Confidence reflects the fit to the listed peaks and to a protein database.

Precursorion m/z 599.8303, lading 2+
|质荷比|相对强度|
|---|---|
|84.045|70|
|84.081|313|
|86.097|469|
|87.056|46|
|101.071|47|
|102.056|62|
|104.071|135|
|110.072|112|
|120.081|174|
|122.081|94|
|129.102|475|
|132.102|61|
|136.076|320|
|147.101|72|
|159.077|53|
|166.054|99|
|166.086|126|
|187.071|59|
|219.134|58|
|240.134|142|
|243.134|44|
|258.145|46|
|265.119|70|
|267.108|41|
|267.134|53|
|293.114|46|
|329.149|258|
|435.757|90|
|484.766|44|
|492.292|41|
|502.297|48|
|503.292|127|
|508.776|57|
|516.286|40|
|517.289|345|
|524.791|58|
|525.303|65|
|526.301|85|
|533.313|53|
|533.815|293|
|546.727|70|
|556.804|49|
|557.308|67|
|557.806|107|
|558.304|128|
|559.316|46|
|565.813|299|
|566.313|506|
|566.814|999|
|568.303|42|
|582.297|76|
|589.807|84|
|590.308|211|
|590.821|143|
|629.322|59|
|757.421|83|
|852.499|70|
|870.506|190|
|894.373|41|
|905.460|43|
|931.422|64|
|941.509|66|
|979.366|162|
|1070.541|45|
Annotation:
* 166.09 = y1
* 329.15 = y2
* 941.51 = y7
* 258.15 = b2
* 629.32 = b5
* 757.42 = b6
* 870.51 = b7
* 435.76 = b7(2+)
* 517.29 = b8(2+)
* 240.13 = b2-18
* 852.50 = b7-18
* 508.78 = b8-17(2+)
* 590.82 = precursor-18(2+)
* 84.05 = immonium E-18
* 84.08 = immonium K-17
* 86.10 = immonium L/I
* 101.07 = immonium Q
* 102.06 = immonium E
* 120.08 = immonium F
* 136.08 = immonium Y
Peptide call: KEKQDKIYF (0.99)
Calculated mass: 1197.6394 Da
Matched intensity: 37%
Bonds covered: 5 of 8
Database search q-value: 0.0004
Source protein: Endoplasmin (HSP90B1, P14625)
Location: 532-540
Organism: Homo sapiens
Measured neutral mass: 1197.646 Da

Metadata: The material is from Homo sapiens. Recorded for this sample: strain: HMy2.C1R transfected with HLA-B*40:02; material: B lymphoblastoid cells; extract: HLA class I-bound peptides (W6/32 immunoaffinity, acid elution). These are peptides measured without any protease digest. Instrument and fragmentation method: Q Exactive, HCD.